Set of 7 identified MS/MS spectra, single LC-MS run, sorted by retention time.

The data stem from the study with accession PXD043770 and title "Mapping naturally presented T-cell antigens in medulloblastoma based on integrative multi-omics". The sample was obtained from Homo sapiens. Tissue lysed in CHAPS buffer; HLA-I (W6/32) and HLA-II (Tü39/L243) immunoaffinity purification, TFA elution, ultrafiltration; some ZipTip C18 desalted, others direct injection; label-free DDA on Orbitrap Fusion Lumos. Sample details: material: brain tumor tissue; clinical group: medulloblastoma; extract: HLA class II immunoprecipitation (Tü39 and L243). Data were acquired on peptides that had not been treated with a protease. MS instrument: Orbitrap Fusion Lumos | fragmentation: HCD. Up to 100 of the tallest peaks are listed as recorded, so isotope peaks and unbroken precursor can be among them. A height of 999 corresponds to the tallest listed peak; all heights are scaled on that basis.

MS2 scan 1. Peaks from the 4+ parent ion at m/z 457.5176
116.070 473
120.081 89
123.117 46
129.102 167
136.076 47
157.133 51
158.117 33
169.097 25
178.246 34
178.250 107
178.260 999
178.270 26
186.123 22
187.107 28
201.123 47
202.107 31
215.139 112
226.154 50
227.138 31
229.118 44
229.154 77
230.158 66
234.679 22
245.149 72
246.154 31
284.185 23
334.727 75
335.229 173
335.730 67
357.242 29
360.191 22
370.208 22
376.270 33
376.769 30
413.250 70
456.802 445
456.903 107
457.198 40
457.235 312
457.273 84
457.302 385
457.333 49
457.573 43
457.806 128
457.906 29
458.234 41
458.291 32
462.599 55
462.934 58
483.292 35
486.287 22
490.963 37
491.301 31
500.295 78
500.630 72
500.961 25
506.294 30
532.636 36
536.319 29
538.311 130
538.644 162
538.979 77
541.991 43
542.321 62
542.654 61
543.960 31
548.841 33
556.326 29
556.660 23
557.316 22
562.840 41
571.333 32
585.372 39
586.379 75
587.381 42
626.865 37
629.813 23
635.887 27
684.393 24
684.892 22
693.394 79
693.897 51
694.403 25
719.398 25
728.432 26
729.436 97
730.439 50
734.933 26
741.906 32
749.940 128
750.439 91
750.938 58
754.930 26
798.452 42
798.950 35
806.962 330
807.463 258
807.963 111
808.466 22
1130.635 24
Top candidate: SGPKIKAKKQGFDLNVP
Confidence: 0.90
Error: -0.1 ppm
Intensity explained: 34%
Bonds covered: 7 of 16
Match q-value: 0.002
Protein match: Neuroblast differentiation-associated protein AHNAK (AHNAK, Q09666)
Position in protein: 5031-5047
Peak assignments: y1 116.070; imm(F) 120.081; y2 215.139; b4 370.208; b13+++ 462.599; b13+++ isotope 462.934; b5 483.292; b14+++ 500.295; b14+++ isotope 500.630; b14+++ 2nd isotope 500.961; b15+++ 538.311; b15+++ isotope 538.644; b15+++ 2nd isotope 538.979; b16+++ 571.333; b12++ 635.887; b13-H2O++ 684.393; b13-H2O++ isotope 684.892; b13++ 693.394; b13++ isotope 693.897; b13++ 2nd isotope 694.403; b14++ 749.940; b14++ isotope 750.439; b14++ 2nd isotope 750.938; b15-NH3++ 798.452; b15-NH3++ isotope 798.950; b15++ 806.962; b15++ isotope 807.463; b15++ 2nd isotope 807.963; b15++ 3rd isotope 808.466

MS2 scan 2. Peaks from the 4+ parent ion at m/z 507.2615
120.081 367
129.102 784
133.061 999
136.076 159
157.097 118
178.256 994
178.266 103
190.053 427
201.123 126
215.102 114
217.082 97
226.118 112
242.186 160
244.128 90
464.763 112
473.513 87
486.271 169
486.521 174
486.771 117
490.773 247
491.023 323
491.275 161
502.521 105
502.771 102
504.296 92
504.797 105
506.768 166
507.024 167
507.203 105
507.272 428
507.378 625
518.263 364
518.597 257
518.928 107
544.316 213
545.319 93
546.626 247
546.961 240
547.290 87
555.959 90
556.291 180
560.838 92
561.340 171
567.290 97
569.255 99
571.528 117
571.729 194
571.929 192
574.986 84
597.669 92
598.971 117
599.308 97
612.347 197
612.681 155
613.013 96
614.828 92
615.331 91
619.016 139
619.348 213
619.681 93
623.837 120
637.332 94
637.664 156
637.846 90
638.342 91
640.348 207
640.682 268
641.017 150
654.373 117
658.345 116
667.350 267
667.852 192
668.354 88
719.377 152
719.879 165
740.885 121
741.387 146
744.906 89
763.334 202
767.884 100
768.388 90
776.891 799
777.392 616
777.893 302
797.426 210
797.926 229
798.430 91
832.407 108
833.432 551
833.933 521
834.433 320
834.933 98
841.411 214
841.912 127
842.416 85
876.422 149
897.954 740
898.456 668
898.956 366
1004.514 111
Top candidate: AQRDYELKKAAYDIEVN
Confidence: 0.99
Error: +0.1 ppm
Intensity explained: 40%
Bonds covered: 9 of 16
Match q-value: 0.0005
Protein match: Flotillin-1 (FLOT1, O75955)
Position in protein: 212-228
Peak assignments: y1 133.061; imm(Y) 136.076; y2-NH3 215.102; b13+++ 518.263; b13+++ isotope 518.597; b13+++ 2nd isotope 518.928; b14+++ 555.959; y10-NH3++ 567.290; b15+++ 598.971; b15+++ isotope 599.308; y11-NH3++ 623.837; b11++ 637.846; b11++ isotope 638.342; b12++ 719.377; b12++ isotope 719.879; b6 763.334; b13-H2O++ 767.884; b13-H2O++ isotope 768.388; b13++ 776.891; b13++ isotope 777.392; b13++ 2nd isotope 777.893; b14++ 833.432; b14++ isotope 833.933; b14++ 2nd isotope 834.433; b14++ 3rd isotope 834.933; b7 876.422; b15++ 897.954; b15++ isotope 898.456; b15++ 2nd isotope 898.956; b8 1004.514

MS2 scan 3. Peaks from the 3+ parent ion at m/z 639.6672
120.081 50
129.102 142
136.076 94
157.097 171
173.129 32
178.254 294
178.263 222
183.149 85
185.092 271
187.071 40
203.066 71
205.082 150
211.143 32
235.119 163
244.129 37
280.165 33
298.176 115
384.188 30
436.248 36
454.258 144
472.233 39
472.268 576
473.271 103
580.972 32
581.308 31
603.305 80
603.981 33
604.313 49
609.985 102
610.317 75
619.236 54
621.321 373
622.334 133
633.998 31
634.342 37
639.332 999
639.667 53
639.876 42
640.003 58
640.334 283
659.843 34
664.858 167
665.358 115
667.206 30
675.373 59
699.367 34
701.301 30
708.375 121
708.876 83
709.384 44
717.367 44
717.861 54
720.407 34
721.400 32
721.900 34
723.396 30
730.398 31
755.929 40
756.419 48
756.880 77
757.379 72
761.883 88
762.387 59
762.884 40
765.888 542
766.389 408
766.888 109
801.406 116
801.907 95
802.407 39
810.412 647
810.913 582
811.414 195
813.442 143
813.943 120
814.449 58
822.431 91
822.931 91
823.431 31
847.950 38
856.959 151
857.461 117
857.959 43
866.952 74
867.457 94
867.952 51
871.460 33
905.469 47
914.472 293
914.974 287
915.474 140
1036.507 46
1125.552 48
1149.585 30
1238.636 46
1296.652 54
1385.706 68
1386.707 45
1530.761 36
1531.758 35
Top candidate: SPIPHFIAKRVTYDSDA
Confidence: 0.99
Error: +0.3 ppm
Intensity explained: 41%
Bonds covered: 10 of 16
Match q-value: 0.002
Protein match: Leptin receptor gene-related protein (LEPROT, O15243)
Position in protein: 45-61
Peak assignments: imm(F) 120.081; imm(Y) 136.076; a2 157.097; b2 185.092; y2-H2O 187.071; y2 205.082; b3-H2O 280.165; b3 298.176; precursor+++ 639.667; precursor+++ isotope 640.003; b13++ 755.929; y13++ 761.883; y13++ isotope 762.387; y13++ 2nd isotope 762.884; y14-H2O++ 801.406; y14-H2O++ isotope 801.907; y14-H2O++ 2nd isotope 802.407; y14++ 810.412; y14++ isotope 810.913; y14++ 2nd isotope 811.414; b14++ 813.442; b14++ isotope 813.943; b14++ 2nd isotope 814.449; b15-H2O++ 847.950; b15++ 856.959; b15++ isotope 857.461; b15++ 2nd isotope 857.959; y15++ 866.952; y15++ isotope 867.457; y15++ 2nd isotope 867.952; b16-H2O++ 905.469; b16++ 914.472; b16++ isotope 914.974; b16++ 2nd isotope 915.474; y9-H2O 1036.507; y10 1125.552; y11 1238.636; y12 1385.706; y12 isotope 1386.707

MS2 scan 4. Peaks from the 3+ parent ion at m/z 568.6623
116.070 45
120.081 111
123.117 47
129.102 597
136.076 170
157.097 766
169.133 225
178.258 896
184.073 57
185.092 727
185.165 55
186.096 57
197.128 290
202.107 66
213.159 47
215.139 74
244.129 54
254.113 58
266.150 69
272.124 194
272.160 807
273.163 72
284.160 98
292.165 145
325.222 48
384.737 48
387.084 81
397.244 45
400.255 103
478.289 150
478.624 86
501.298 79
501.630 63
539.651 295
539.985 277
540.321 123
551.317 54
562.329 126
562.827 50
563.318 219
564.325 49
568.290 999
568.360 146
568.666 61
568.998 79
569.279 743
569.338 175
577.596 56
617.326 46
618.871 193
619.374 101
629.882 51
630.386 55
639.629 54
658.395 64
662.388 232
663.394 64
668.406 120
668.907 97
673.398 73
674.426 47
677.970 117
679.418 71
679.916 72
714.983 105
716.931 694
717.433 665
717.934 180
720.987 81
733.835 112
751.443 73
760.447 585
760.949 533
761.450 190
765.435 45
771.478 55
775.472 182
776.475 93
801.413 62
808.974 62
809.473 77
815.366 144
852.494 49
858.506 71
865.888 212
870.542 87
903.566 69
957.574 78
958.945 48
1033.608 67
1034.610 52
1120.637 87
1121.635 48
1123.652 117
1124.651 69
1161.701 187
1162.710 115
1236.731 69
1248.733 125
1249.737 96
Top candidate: SPSPVLGYKIVYKPVG
Confidence: 0.99
Error: -0.4 ppm
Intensity explained: 61%
Bonds covered: 13 of 15
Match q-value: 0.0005
Protein match: Collagen alpha-1(XII) chain (COL12A1, Q99715)
Position in protein: 2139-2154
Peak assignments: imm(Y) 136.076; a2 157.097; int PV-CO 169.133; b2 185.092; int VL-CO 185.165; b2 isotope 186.096; int PV 197.128; int VL 213.159; a3 244.129; b3-H2O 254.113; int SPV-H2O 266.150; b3 272.124; y3 272.160; y3 isotope 273.163; int SPV 284.160; int YK 292.165; int KPV 325.222; int SPVL 397.244; y4 400.255; y13+++ 478.289; y13+++ isotope 478.624; y15+++ 539.651; y15+++ isotope 539.985; y15+++ 2nd isotope 540.321; int PSPVLG 551.317; y10++ 562.329; y10++ isotope 562.827; y5 563.318; y5 isotope 564.325; precursor+++ 568.666; precursor+++ isotope 568.998; y11++ 618.871; y11++ isotope 619.374; int PVLGYK 658.395; y6 662.388; y6 isotope 663.394; y12++ 668.406; y12++ isotope 668.907; y13++ 716.931; y13++ isotope 717.433; y13++ 2nd isotope 717.934; y14-H2O++ 751.443; y14++ 760.447; y14++ isotope 760.949; y14++ 2nd isotope 761.450; b14++ 765.435; y7 775.472; y7 isotope 776.475; b8 801.413; y15++ 808.974; y15++ isotope 809.473; precursor++ 852.494; y8 903.566; y10 1123.652; y10 isotope 1124.651; y11 1236.731

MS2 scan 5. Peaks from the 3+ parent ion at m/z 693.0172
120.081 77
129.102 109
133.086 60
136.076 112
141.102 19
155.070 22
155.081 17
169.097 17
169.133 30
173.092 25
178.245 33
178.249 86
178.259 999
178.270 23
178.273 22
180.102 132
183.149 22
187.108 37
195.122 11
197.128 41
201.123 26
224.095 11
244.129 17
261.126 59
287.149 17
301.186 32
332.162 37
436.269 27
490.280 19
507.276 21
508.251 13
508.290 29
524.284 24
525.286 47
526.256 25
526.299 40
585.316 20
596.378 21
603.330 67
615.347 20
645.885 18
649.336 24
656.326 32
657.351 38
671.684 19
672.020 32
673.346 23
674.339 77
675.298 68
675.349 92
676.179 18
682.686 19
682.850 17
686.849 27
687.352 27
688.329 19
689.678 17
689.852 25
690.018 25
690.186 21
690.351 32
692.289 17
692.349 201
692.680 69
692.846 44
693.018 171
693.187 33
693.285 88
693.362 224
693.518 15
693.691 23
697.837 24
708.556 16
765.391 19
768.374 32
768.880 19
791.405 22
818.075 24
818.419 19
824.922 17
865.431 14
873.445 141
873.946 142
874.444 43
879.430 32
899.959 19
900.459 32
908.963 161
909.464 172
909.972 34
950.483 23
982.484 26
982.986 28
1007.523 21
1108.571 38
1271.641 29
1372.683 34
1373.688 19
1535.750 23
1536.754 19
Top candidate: LM(ox)APIYTYTKNFRLSQD
Confidence: 0.99
Error: -2.5 ppm
Intensity explained: 33%
Bonds covered: 11 of 16
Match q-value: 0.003
Protein match: 72 kDa type IV collagenase (MMP2, P08253)
Position in protein: 420-436
Peak assignments: imm(F) 120.081; imm(Y) 136.076; b2-CH4SO 197.128; b2 261.126; b3 332.162; b5-H2O 524.284; precursor-CH4SO+++ 671.684; precursor-CH4SO+++ isotope 672.020; y11++ 686.849; precursor-NH3+++ 687.352; precursor+++ 693.018; y6 765.391; y12++ 768.374; y12++ isotope 768.880; y13++ 824.922; y14++ 873.445; y14++ isotope 873.946; y14++ 2nd isotope 874.444; y7 879.430; b15-NH3++ 899.959; y15-NH3++ 900.459; y15++ 908.963; y15++ isotope 909.464; y15++ 2nd isotope 909.972; y16-CH4SO++ 950.483; y16++ 982.484; y16++ isotope 982.986; y8 1007.523; y9 1108.571; y10 1271.641; y11 1372.683; y11 isotope 1373.688; y12 1535.750; y12 isotope 1536.754

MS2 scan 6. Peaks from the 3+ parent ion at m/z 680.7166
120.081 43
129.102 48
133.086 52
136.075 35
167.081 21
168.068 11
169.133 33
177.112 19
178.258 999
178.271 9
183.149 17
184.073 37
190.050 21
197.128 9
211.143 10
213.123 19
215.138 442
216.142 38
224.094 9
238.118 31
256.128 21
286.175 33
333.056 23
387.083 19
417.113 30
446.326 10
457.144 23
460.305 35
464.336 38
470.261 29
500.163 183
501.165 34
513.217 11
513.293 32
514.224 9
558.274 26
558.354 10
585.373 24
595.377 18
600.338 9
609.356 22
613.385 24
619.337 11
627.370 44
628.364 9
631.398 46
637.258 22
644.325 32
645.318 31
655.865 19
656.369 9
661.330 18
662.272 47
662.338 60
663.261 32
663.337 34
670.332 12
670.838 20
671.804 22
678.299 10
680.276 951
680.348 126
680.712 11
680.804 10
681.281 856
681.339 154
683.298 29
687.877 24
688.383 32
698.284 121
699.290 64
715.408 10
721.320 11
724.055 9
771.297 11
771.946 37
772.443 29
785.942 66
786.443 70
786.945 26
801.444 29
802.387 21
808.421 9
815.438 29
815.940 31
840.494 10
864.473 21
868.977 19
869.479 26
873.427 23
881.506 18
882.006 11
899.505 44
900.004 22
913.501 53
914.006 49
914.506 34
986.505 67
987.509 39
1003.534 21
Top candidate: ERQM(ox)LQALKFLPVPSAPV
Confidence: 0.90
Error: +2.1 ppm
Intensity explained: 19%
Bonds covered: 7 of 17
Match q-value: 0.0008
Protein match: Fibronectin type III and SPRY domain-containing protein 1 (FSD1, Q9BTV5)
Position in protein: 152-169
Peak assignments: imm(F) 120.081; y2-H2O 197.128; y2 215.138; y2 isotope 216.142; int PSA-H2O 238.118; int PSA 256.128; y3 286.175; y5 470.261; precursor+++ 680.712; b11++ 687.877; b11++ isotope 688.383; b13++ 785.942; b13++ isotope 786.443; b13++ 2nd isotope 786.945; b6 802.387; b15-H2O++ 868.977; b15-H2O++ isotope 869.479; b7 873.427; b16++ 913.501; b16++ isotope 914.006; b16++ 2nd isotope 914.506; b8 986.505; b8 isotope 987.509

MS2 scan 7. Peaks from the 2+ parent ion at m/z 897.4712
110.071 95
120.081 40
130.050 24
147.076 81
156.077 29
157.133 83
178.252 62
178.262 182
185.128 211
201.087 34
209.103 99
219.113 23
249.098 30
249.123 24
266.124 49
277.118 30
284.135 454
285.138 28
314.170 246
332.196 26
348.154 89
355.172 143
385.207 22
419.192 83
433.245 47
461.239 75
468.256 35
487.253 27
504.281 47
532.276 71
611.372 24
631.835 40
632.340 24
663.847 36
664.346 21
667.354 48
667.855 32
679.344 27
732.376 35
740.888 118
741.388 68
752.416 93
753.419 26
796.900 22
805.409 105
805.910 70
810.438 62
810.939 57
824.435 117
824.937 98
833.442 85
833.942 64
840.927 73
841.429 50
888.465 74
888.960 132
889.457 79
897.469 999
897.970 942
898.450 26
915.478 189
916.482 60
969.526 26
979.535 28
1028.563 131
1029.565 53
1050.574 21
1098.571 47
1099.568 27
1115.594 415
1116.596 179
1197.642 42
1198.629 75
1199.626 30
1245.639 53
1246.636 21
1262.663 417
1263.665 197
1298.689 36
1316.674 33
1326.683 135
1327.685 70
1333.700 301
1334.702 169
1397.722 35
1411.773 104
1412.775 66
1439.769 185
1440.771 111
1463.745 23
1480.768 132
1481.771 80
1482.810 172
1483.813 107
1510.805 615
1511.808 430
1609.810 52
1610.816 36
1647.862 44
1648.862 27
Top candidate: LAEFAFSLYRQLAHQ
Confidence: 0.99
Error: +1.0 ppm
Intensity explained: 92%
Bonds covered: 14 of 14
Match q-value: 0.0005
Protein match: Alpha-1-antitrypsin (SERPINA1, P01009)
Position in protein: 54-68
Peak assignments: imm(H) 110.071; imm(F) 120.081; y1-NH3 130.050; y1 147.076; a2 157.133; b2 185.128; int AE 201.087; int AH 209.103; int FA 219.113; int EF-CO 249.123; y2-H2O 266.124; int EF 277.118; y2 284.135; y2 isotope 285.138; b3 314.170; int AEF 348.154; y3 355.172; int AEFA 419.192; a4 433.245; b4 461.239; y4 468.256; a5 504.281; b5 532.276; y10++ 631.835; y10++ isotope 632.340; b11++ 663.847; b11++ isotope 664.346; y11++ 667.354; y11++ isotope 667.855; b6 679.344; y12-NH3++ 732.376; y12++ 740.888; y12++ isotope 741.388; y6 752.416; y6 isotope 753.419; y13-NH3++ 796.900; y13++ 805.409; y13++ isotope 805.910; b14++ 824.435; b14++ isotope 824.937; y14++ 840.927; y14++ isotope 841.429; precursor-H2O++ 888.465; precursor-NH3++ 888.960; precursor-NH3++ isotope 889.457; precursor++ 897.469; precursor++ isotope 897.970; y7 915.478; y7 isotope 916.482; y8 1028.563; y8 isotope 1029.565; y9-NH3 1098.571; y9-NH3 isotope 1099.568; y9 1115.594; y9 isotope 1116.596; b10 1198.629; b10 isotope 1199.626; y10-NH3 1245.639; y10-NH3 isotope 1246.636; y10 1262.663; y10 isotope 1263.665; a11 1298.689; y11-NH3 1316.674; b11 1326.683; b11 isotope 1327.685; y11 1333.700; y11 isotope 1334.702; a12 1411.773; a12 isotope 1412.775; b12 1439.769; b12 isotope 1440.771; y12-NH3 1463.745; y12 1480.768; y12 isotope 1481.771; a13 1482.810; a13 isotope 1483.813; b13 1510.805; b13 isotope 1511.808; y13 1609.810; y13 isotope 1610.816; b14 1647.862; b14 isotope 1648.862